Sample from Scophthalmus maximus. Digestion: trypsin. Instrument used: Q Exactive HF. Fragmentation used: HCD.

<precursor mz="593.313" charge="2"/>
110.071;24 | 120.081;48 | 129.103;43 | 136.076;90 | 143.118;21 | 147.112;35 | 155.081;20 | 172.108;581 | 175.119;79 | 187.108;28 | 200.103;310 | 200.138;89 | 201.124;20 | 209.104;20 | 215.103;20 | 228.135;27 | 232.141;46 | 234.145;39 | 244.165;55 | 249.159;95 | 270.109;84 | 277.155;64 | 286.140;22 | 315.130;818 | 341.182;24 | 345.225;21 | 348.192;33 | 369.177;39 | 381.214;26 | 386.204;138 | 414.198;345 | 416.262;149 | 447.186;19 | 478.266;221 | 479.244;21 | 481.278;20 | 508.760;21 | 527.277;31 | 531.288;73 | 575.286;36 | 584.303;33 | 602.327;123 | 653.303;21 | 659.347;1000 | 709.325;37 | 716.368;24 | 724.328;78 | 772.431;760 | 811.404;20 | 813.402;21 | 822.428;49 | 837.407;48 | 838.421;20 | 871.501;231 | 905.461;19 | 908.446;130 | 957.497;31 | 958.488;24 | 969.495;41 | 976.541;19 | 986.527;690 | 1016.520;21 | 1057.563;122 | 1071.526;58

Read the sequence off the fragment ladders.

Converting the precursor at m/z 593.313 (2+) to neutral mass gives 1184.611 Da.

With water plus a proton (19.018) as the starting point, the y ladder from the C-terminus reads:
y1 175.119: +156.101 = R
y2 232.141: +57.022 = G
y3 345.225: +113.084 = L/I
y4 416.262: +71.037 = A
y5 531.288: +115.026 = D
y6 602.327: +71.039 = A
y7 659.347: +57.020 = G
y8 772.431: +113.084 = L/I
y9 871.501: +99.070 = V
y10 986.527: +115.026 = D
y11 1057.563: +71.036 = A
Intact peptide (MH+) less the final y ion: 128.06 = A with the terminal +57.02

Here is the b series, read from the N-terminus and starting from a proton (1.007):
b2 200.103: +199.096 = a gap that fits A + Q (order open)
b3 315.130: +115.027 = D
b4 414.198: +99.068 = V
b5 527.277: +113.079 = L/I
b6 584.303: +57.026 = G

The matched sequence, [Carbamidomethyl]-AADVIGADALGR, has a theoretical mass of 1184.615 Da. Telling L from I takes more than these masses.

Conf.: 0.85
Peak identities: 175.119 -> y1+ +R | 232.141 -> y2+ +G | 345.225 -> y3+ +L | 416.262 -> y4+ +A | 531.288 -> y5+ +D | 602.327 -> y6+ +A | 659.347 -> y7+ +G | 772.431 -> y8+ +I | 871.501 -> y9+ +V | 986.527 -> y10+ +D | 1057.563 -> y11+ +A | 200.103 -> b2+ +[Carbamidomethyl]-AA | 315.130 -> b3+ +D | 414.198 -> b4+ +V | 527.277 -> b5+ +I | 584.303 -> b6+ +G | 969.495 -> y10-NH3+ | 172.108 -> a2+ | 386.204 -> a4+ | 187.108 -> int(DV-CO) | 215.103 -> int(DV) | 286.140 -> int(ADV)